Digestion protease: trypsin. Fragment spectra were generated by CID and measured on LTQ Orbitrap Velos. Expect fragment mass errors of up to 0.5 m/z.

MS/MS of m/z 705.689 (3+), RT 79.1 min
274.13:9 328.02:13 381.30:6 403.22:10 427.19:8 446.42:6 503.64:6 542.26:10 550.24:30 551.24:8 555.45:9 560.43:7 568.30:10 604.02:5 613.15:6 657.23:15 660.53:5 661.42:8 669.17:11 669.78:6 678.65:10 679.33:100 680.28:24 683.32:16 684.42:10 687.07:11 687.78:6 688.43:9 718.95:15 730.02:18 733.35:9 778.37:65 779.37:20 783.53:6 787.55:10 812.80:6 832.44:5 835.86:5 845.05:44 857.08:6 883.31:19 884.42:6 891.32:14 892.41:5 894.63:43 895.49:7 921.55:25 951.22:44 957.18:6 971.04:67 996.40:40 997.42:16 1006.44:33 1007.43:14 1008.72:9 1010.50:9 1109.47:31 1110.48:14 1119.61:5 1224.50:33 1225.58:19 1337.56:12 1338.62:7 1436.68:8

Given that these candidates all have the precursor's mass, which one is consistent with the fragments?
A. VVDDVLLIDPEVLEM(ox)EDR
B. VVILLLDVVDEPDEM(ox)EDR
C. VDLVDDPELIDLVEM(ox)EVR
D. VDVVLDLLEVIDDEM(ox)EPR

The answer is VDLVDDPELIDLVEM(ox)EVR, option C. Matching the b and y ions to the spectrum gives 1 for A, 1 for B, 27 for C and 6 for D.

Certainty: 0.99
Assignments: 274.13 [y2]; 403.22 [y3]; 550.24 [y4]; 679.33 [y5]; 778.37 [y6]; 891.32 [y7]; 446.42 [y7^2+]; 1006.44 [y8]; 503.64 [y8^2+]; 1119.61 [y9]; 560.43 [y9^2+]; 730.02 [y12^2+]; 787.55 [y13^2+]; 845.05 [y14^2+]; 894.63 [y15^2+]; 951.22 [y16^2+]; 1008.72 [y17^2+]; 328.02 [b3]; 427.19 [b4]; 542.26 [b5]; 657.23 [b6]; 883.31 [b8]; 996.40 [b9]; 1109.47 [b10]; 555.45 [b10^2+]; 1224.50 [b11]; 1337.56 [b12]; 669.17 [b12^2+]; 1436.68 [b13]; 718.95 [b13^2+]; 783.53 [b14^2+]; 857.08 [b15^2+]; 921.55 [b16^2+]; 971.04 [b17^2+]; 835.86 [y14-H2O^2+]; 551.24 [y4 isotope]; 680.28 [y5 isotope]; 779.37 [y6 isotope]; 884.42 [b8 isotope]; 892.41 [y7 isotope]; 997.42 [b9 isotope]; 1007.43 [y8 isotope]; 1110.48 [b10 isotope]; 1225.58 [b11 isotope]; 1338.62 [b12 isotope]